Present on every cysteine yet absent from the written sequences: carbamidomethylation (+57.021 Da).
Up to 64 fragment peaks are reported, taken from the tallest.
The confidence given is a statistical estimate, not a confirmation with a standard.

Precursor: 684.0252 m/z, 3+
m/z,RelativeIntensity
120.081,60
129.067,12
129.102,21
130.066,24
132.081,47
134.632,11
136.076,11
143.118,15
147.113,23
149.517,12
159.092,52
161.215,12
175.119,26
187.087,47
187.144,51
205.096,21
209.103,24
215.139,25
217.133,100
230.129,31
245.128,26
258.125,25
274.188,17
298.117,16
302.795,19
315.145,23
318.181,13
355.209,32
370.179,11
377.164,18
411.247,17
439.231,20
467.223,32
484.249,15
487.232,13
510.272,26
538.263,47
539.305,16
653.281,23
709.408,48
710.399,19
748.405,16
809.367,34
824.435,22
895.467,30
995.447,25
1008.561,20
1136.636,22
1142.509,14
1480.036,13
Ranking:
1. AWQTLQWQIAN[+0.9840]GIQHVR	high, 99%
Chemical formula: C93H140N28O25; Protein: Cytosine deaminase (codA, B4EX92); Taxon: Proteus mirabilis; Residues the ladder does not order: A1-W2, Q3-T4, L5-Q8, G12-I13
Interpreted peaks:
- W immonium, 159.092
- y1, 175.119
- a2, 230.129
- b2, 258.125
- y2, 274.188
- y5-NH3++, 318.181
- y6++, 355.209
- y3, 411.247
- b4, 487.232
- y4, 539.305
- y6, 709.408
- y7, 824.435
- y8, 895.467
- y9, 1008.561

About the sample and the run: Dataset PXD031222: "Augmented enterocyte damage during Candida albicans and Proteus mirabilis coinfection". The study covers Candida albicans and Proteus mirabilis HI4320. The sample: strain: HI4320; medium: KBM cell culture medium; treatment: none (unconditioned medium); time: 5 h. The peptides come from proteins digested with trypsin. Spectra from Q Exactive HF.